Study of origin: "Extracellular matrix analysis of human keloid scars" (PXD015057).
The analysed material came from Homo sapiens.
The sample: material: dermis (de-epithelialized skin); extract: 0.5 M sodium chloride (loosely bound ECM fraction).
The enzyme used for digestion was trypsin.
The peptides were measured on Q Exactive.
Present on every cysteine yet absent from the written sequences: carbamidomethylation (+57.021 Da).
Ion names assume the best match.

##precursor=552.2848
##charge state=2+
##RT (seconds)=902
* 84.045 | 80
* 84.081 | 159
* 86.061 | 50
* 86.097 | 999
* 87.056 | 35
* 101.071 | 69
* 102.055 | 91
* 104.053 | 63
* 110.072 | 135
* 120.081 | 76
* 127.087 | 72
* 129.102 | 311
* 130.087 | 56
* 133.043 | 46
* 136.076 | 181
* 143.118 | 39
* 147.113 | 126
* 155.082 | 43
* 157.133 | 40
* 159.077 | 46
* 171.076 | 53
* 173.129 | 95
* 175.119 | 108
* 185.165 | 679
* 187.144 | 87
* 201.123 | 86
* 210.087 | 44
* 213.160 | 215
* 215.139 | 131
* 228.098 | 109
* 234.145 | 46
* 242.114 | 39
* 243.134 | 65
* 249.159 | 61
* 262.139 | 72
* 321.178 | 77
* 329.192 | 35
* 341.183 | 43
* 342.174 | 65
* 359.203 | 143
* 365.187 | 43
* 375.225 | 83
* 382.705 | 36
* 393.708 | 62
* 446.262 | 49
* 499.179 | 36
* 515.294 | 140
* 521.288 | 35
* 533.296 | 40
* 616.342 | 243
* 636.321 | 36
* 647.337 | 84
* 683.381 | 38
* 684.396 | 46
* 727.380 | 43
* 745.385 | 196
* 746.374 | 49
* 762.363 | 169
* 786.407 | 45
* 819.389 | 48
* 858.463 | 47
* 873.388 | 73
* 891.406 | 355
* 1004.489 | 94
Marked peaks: y1 +K (147.113) | y2 +D (262.139) | y3 +L (375.225) | y4 +A (446.262) | y5 +S (533.296) | y6 +N (647.337) | y7 +D (762.363) | y8 +E (891.406) | y9 +L (1004.489) | b2 +VL (213.160) | y1-H2O (129.102) | y1-NH3 (130.087) | y8-H2O (873.388) | a2 (185.165) | internal SA (159.077) | internal LE-CO (215.139) | internal LE (243.134) | imm(E-H2O) (84.045) | imm(K-NH3) (84.081) | imm(L/I) (86.097) | imm(N) (87.056) | imm(E) (102.055)
Candidate sequences:
  VLEDNSALDK (99%)
Modified residues: none
Monoisotopic mass: 1102.5506 Da
Precursor mass error: +4.0 ppm
Share of listed intensity explained: 57%
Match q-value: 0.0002
From protein: Dipeptidyl peptidase 4 (DPP4, P27487)
Protein's organism: Homo sapiens
Measured neutral mass: 1102.555 Da
Stretches of unproven order: none